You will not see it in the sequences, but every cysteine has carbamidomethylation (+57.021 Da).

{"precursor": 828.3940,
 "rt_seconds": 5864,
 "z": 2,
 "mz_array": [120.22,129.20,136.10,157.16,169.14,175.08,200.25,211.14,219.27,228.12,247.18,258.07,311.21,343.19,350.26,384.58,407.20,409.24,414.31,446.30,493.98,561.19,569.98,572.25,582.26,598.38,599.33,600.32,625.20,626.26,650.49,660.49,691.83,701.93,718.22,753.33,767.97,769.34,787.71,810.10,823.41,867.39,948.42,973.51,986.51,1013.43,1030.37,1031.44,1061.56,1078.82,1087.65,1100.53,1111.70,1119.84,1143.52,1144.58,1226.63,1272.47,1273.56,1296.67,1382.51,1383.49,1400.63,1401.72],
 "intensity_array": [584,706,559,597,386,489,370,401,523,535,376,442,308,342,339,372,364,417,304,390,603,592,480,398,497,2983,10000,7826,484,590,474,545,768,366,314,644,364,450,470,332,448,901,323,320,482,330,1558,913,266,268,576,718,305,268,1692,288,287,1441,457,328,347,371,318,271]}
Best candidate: GVVQELYNQMSMEK - confident
Modified residues: none | Matched intensity: 29% | Bonds covered: 9 of 13 | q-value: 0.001 | Protein match: Apolipoprotein B-100 (apoba, A0A8N7T7N7) | Protein positions: 4338-4351 | Residues the ladder does not order: G1-V2, M10-S11, M12-K14
Marked peaks: 598.38 [a6], 1143.52 [y9], 1030.37 [y8], 1272.47 [y10], 867.39 [y7], 753.33 [y6], 157.16 [b2], 626.26 [b6], 136.10 [imm(Y)], 228.12 [a3], 625.20 [y5], 1273.56 [y10 M+1], 258.07 [y2-H2O], 572.25 [y9++], 1383.49 [y11-NH3], 407.20 [y3], 1382.51 [y11-H2O], 1400.63 [y11], 1401.72 [y11 M+1]

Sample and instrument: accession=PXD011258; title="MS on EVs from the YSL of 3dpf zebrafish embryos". Material from Danio rerio was analysed. For digestion, trypsin was used. Spectra were acquired by HCD fragmentation; the instrument was LTQ Orbitrap. MS2 resolution: low (0.5 m/z tolerance).